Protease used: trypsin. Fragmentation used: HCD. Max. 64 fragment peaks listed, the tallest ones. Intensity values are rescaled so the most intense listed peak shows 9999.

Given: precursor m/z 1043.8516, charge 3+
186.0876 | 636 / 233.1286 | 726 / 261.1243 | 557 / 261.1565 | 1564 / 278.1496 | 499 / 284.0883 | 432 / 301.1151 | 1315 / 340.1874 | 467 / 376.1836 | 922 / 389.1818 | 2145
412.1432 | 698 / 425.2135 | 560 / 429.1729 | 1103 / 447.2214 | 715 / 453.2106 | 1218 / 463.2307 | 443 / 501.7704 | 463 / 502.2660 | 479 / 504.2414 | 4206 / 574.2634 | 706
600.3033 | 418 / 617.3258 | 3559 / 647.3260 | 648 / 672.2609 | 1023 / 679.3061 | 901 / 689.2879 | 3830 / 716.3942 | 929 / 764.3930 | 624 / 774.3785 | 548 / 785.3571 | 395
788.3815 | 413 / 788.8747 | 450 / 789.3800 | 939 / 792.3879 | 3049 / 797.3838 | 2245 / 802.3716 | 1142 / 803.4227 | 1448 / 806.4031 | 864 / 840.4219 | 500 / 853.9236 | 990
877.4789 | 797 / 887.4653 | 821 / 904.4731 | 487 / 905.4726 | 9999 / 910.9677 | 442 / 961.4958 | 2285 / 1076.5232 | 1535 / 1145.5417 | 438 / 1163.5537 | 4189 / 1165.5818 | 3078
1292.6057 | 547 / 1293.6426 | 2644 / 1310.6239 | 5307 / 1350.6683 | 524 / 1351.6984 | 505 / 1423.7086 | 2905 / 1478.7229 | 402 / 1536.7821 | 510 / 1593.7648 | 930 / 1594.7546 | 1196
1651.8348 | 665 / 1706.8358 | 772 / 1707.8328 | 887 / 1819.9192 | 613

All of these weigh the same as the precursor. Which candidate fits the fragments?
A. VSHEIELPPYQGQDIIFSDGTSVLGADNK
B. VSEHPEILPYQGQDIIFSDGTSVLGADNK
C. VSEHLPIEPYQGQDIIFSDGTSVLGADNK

Pick B, VSEHPEILPYQGQDIIFSDGTSVLGADNK. Matched b and y ion counts: 28 for A, 30 for B and 28 for C.

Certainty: firm, 99%
Interpreted peaks:
* 186.0876 = internal-QG
* 233.1286 = internal-PY-CO
* 261.1243 = internal-PY
* 261.1565 = y2
* 301.1151 = internal-GQD
* 340.1874 = internal-PEI
* 376.1836 = y3
* 389.1818 = internal-PYQ
* 425.2135 = a4
* 429.1729 = internal-QGQD
* 447.2214 = y4
* 453.2106 = b4
* 501.7704 = b9++
* 502.2660 = internal-LPYQ
* 504.2414 = y5
* 574.2634 = internal-PYQGQ
* 600.3033 = y6-NH3
* 617.3258 = y6
* 647.3260 = b11++
* 679.3061 = b6
* 689.2879 = internal-PYQGQD
* 716.3942 = y7
* 764.3930 = a7
* 774.3785 = b7-H2O
* 788.3815 = b14-H2O++
* 788.8747 = b14-NH3++
* 792.3879 = b7
* 797.3838 = b14++
* 803.4227 = y8
* 853.9236 = b15++
* 877.4789 = a8
* 887.4653 = b8-H2O
* 904.4731 = y9
* 905.4726 = b8
* 961.4958 = y10
* 1076.5232 = y11
* 1145.5417 = y12-H2O
* 1163.5537 = y12
* 1165.5818 = b10
* 1292.6057 = y13-H2O
* 1293.6426 = b11
* 1310.6239 = y13
* 1350.6683 = b12
* 1423.7086 = y14
* 1478.7229 = b13
* 1536.7821 = y15
* 1593.7648 = b14
* 1594.7546 = b14 iso1
* 1651.8348 = y16
* 1706.8358 = b15
* 1707.8328 = b15 iso1
* 1819.9192 = b16